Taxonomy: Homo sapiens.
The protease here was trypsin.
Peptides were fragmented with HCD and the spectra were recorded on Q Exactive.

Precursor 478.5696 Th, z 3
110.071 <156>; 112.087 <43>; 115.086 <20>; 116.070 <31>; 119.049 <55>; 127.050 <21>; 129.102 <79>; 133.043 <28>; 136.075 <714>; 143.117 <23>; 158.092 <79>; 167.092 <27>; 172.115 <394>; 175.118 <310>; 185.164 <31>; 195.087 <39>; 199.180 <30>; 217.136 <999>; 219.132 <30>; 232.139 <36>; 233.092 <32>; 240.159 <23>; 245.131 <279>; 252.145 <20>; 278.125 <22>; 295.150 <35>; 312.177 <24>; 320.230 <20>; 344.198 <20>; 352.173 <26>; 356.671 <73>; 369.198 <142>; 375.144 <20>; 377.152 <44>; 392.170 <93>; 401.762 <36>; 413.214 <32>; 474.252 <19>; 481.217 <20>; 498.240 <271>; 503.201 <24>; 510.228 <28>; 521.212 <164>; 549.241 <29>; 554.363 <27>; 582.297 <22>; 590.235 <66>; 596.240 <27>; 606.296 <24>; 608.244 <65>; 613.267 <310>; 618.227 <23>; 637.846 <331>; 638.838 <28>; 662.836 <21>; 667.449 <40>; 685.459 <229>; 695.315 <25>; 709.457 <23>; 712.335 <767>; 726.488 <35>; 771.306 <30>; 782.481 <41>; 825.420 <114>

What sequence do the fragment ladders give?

Neutral precursor mass: 1432.687 Da, from m/z 478.5696 at charge 3+.

y ions read from the C-terminal end; the starting point is water plus a proton (19.018):
y1 175.118: +156.100 = R
y2 312.177: +137.059 = H
y3 369.198: +57.021 = G
y4 498.240: +129.042 = E
y5 613.267: +115.027 = D
y6 712.335: +99.068 = V
y7 825.420: +113.085 = L/I
How far from the last y ion to MH+? 608.27 = a gap, left open

These steps get as far as {608.27}LVDEGHR, leaving the gaps open. Read L as L or I.

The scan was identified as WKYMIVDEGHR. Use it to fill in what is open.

WKYM weighs 608.278, for the gap of 608.27.
Calculated mass 1432.692 Da; observed 1432.687 Da.

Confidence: confident
Fragment annotation: 175.118 (y1+) | 312.177 (y2+) | 369.198 (y3+) | 498.240 (y4+) | 613.267 (y5+) | 712.335 (y6+) | 356.671 (y6++) | 825.420 (y7+) | 413.214 (y7++) | 158.092 (b2++) | 295.150 (y2-NH3+) | 352.173 (y3-NH3+) | 481.217 (y4-NH3+) | 596.240 (y5-NH3+) | 695.315 (y6-NH3+) | 167.092 (int(GH-CO)) | 195.087 (int(GH)) | 217.136 (int(MI-CO)) | 245.131 (int(MI)) | 344.198 (int(MIV)) | 110.071 (imm H) | 112.087 (imm R-NH3) | 136.075 (imm Y)